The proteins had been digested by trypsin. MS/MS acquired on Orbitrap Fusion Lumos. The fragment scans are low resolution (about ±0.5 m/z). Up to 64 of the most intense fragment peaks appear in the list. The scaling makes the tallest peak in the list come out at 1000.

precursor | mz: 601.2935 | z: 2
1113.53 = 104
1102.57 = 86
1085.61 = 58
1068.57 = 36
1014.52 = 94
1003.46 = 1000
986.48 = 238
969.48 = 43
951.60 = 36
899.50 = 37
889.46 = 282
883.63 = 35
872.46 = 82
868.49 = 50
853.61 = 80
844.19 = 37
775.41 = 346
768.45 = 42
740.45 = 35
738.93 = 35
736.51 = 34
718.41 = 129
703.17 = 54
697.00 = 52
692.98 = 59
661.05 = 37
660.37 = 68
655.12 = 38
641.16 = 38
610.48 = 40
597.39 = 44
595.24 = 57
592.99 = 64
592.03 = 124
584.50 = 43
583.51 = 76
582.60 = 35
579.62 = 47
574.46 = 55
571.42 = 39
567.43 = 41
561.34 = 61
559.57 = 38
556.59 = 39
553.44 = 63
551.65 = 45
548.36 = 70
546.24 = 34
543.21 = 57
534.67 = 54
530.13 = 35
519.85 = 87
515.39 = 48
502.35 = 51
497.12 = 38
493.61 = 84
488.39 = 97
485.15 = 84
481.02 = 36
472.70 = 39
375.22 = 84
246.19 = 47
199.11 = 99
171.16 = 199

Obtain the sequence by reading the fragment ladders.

The neutral mass calculated from the precursor m/z 601.2935 and charge 2+ is 1200.572 Da.

For the y series, read from the C-terminus and start from water plus a proton (19.018):
y2 246.19: +227.17 = tentatively A + R, or K/Q + V, or L/I + N, order unknown
y3 375.22: +129.03 = E
y4 488.39: +113.17 = L/I
y6 718.41: +230.02 = tentatively D + D, or E + T, or M + V, order unknown
y7 775.41: +57.00 = G
y8 889.46: +114.05 = N
y9 1003.46: +114.00 = N
y10 1102.57: +99.11 = V
Remainder from the last y ion to MH+: 99.01 = V

These singly charged ions give only part of the sequence: VVNNG(230.02 Da)LE(227.17 Da). Mass does not tell L from I, so L stands for either.

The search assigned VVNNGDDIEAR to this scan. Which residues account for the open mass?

DD accounts for the 230.02 gap (calc. 230.054).
AR accounts for the 227.17 gap (calc. 227.138).
The whole peptide comes to 1200.573 Da, against 1200.572 measured.

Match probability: 0.99
Assigned peaks: [(246.19, "y2"), (375.22, "y3"), (488.39, "y4"), (718.41, "y6"), (775.41, "y7"), (889.46, "y8"), (1003.46, "y9"), (502.35, "y9^2+"), (1102.57, "y10"), (199.11, "b2"), (872.46, "y8-17"), (986.48, "y9-17"), (1085.61, "y10-17"), (171.16, "a2")]